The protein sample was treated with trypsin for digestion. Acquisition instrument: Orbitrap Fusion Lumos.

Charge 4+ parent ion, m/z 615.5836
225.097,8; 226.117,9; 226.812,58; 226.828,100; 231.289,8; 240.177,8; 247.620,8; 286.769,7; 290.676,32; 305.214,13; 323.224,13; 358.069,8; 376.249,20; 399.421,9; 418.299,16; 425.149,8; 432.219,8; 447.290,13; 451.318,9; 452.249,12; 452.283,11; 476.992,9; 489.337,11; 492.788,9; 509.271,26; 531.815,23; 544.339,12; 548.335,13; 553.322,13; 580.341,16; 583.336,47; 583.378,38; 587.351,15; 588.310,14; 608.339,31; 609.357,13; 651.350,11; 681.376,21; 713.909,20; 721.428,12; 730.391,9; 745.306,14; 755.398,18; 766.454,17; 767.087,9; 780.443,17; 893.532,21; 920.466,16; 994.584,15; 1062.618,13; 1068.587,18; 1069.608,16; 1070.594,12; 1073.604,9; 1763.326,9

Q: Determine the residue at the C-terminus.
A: Residue: arginine (R).

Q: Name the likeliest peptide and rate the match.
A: (tmtpro)-M(ox)GVITQYQSHTLVQHIQR - 99%

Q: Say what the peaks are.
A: 553.322 is y4, 681.376 is y5, 780.443 is y6, 893.532 is y7, 994.584 is y8, 755.398 is y12 2+, 452.249 is b1, 509.271 is b2, 608.339 is b3, 721.428 is b4, 544.339 is b3-CH4SO, 580.341 is a3, 305.214 is intact tag

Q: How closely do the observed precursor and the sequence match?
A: Expected m/z 615.5842; deviation -0.9 ppm.

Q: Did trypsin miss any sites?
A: Zero missed sites.

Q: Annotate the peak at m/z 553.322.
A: mz=553.322; ion=y4; description=the last 4 residues (HIQR), charge 1+

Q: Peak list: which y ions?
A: y4, y5, y6, y7, y8 and y12.